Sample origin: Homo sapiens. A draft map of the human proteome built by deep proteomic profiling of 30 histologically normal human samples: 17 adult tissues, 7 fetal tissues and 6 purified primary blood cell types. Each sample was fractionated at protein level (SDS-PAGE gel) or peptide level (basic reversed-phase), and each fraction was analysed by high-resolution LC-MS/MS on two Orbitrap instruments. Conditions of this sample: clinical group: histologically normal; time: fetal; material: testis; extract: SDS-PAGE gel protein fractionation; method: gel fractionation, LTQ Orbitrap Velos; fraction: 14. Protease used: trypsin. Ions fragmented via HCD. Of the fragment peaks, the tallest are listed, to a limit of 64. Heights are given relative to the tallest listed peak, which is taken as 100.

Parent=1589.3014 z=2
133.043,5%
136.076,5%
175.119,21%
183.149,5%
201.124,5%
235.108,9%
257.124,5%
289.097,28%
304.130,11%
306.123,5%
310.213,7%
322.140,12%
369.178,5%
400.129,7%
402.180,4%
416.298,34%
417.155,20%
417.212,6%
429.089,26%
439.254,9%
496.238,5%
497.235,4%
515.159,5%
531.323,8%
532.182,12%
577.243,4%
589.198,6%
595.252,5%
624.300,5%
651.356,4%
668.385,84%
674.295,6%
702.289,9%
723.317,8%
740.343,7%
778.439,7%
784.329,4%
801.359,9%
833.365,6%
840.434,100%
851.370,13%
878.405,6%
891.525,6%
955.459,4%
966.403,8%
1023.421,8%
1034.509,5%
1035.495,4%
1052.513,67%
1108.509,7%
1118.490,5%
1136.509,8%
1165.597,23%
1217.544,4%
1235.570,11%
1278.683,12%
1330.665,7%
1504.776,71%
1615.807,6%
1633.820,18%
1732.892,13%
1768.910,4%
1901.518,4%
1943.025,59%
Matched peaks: 133.043 = immonium C(cam) | 136.076 = immonium Y | 175.119 = y1 | 201.124 = int(SI) | 235.108 = b2 | 257.124 = int(QQ) | 289.097 = int(C[Carbamidomethyl]Q) | 304.130 = b3-H2O | 310.213 = int(IVP) | 322.140 = b3 | 402.180 = int(IC[Carbamidomethyl]Q) | 416.298 = y3 | 417.155 = int(C[Carbamidomethyl]QQ) | 417.212 = b4-H2O | 439.254 = int(PIVE) | 531.323 = y4 | 532.182 = int(C[Carbamidomethyl]QQN[Deamidated]) | 577.243 = b5-H2O | 595.252 = b5 | 651.356 = y5-NH3 | 668.385 = y5 | 723.317 = b6 | 833.365 = b7-H2O | 840.434 = y7 | 851.370 = b7 | 955.459 = y8 | 966.403 = b8 | 1023.421 = b9 | 1034.509 = y9-H2O | 1035.495 = y9-NH3 | 1052.513 = y9 | 1108.509 = a10 | 1118.490 = b10-H2O | 1136.509 = b10 | 1165.597 = y10 | 1235.570 = b11 | 1278.683 = y11 | 1504.776 = y13 | 1615.807 = y14-H2O | 1633.820 = y14 | 1732.892 = y15 | 1943.025 = y17
Candidate: YASIC[Carbamidomethyl]QQN[Deamidated]GIVPIVEPEILPDGDHDLKR [almost certain]
Mods: carbamidomethylation on C5 and deamidation on N8; Molecular formula: C139H221N37O46S; Calculated monoisotopic mass: 3176.5812 Da; Cleavages seen: 21 of 27; Neutral mass: 3176.588 Da